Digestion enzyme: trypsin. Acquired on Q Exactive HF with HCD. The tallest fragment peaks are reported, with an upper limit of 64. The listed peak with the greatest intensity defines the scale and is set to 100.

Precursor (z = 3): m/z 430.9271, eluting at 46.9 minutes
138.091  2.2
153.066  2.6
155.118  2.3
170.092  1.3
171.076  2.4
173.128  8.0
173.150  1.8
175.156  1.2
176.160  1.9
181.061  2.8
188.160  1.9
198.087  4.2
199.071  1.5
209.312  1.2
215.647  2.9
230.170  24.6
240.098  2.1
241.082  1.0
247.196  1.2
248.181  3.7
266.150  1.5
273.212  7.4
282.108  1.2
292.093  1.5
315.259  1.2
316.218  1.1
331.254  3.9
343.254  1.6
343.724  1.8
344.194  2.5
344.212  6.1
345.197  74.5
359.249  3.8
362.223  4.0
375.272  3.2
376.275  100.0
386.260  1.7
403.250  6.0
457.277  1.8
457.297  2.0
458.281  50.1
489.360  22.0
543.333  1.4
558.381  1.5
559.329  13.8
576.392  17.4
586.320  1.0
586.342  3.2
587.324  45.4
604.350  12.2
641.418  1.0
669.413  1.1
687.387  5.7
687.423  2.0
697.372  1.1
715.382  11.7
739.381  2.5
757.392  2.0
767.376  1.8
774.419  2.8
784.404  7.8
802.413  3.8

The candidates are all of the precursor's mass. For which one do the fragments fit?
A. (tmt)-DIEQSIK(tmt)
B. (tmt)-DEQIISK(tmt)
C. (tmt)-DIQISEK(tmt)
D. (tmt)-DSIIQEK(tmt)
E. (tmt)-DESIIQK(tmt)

A fits best. In terms of matched b and y ions, the counts are 8 for A, 4 for B, 4 for C, 2 for D and 2 for E.

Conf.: 0.99
Fragment assignments: 376.28 (y1), 489.36 (y2), 576.39 (y3), 345.20 (b1), 458.28 (b2), 587.32 (b3), 715.38 (b4), 802.41 (b5), 359.25 (y1-17), 558.38 (y3-18), 687.42 (y4-17), 343.72 (y4-18^2), 344.21 (y4-17^2), 697.37 (b4-18), 784.40 (b5-18), 559.33 (a3), 687.39 (a4), 774.42 (a5), 230.17 (cleaved tag)